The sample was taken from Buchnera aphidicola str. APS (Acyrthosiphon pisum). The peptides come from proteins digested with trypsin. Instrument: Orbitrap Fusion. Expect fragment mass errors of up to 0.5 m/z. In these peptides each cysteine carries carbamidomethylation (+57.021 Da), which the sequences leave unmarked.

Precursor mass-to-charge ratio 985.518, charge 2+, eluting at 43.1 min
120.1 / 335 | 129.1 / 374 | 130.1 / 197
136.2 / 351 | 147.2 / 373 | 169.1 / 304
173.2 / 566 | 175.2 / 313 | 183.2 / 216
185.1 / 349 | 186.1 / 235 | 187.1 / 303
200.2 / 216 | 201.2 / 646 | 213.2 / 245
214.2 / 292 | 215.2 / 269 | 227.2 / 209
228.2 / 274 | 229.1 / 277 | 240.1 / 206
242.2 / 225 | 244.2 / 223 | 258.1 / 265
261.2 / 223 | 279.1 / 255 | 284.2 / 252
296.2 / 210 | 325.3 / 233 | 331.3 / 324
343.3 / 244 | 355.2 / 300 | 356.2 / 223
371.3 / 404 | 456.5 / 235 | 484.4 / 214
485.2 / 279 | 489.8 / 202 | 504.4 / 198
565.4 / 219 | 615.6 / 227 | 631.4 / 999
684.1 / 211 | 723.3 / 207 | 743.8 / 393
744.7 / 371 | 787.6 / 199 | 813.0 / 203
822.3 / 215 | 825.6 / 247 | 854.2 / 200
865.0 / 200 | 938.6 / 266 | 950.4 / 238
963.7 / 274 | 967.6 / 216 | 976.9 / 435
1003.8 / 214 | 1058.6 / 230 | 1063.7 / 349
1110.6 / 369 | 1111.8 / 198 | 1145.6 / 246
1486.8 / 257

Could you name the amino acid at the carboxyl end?
K, lysine.

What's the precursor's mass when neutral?
1969.021 Da; that is (m/z − 1.00728) times 2.

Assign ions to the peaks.
147.2 (y1) | 631.4 (y5) | 1058.6 (y9) | 1145.6 (y10) | 214.2 (b2) | 565.4 (b5) | 825.6 (b7) | 129.1 (y1-H2O) | 258.1 (y2-H2O) | 976.9 (p-H2O^2) | 120.1 (Imm-F)

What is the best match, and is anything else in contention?
NVIHTFISSLNIPEEEK 99%

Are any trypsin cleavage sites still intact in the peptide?
Missed sites: 0.